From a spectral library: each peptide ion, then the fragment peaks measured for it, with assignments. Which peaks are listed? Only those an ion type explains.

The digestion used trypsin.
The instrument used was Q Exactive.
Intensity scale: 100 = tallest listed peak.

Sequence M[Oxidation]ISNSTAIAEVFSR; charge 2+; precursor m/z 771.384
158.092,1(y(1)-NH3+) 173.127,2(IS-CO internal) 174.086,5(SN-CO internal) 175.118,15(y(1)+) 185.126,2(AI internal)
197.127,12(b(2)-CH4SO+) 201.122,7(IS internal) 202.081,9(SN internal) 229.117,2(EV internal) 233.130,100(a(2)+)
245.123,2(y(2)-NH3+) 261.125,38(b(2)+) 262.149,6(y(2)+) 271.101,1(SNS-H2O internal) 284.159,8(b(3)-CH4SO+)
289.112,3(SNS internal) 315.165,2(ISN internal) 348.156,16(b(3)+) 409.217,12(y(3)+) 444.186,2(b(4)-H2O+)
462.198,2(b(4)+) 508.285,13(y(4)+) 637.326,10(y(5)+) 704.289,2(b(7)-NH3+) 708.362,38(y(6)+)
821.449,25(y(7)+) 892.483,26(y(8)+) 993.528,20(y(9)+) 1080.558,24(y(10)+) 1177.584,7(y(11)-NH3+)
1194.602,29(y(11)+) 1263.621,6(y(12)-H2O+) 1264.619,18(y(12)-NH3+) 1281.636,62(y(12)+)
Certainty: almost certain, 99%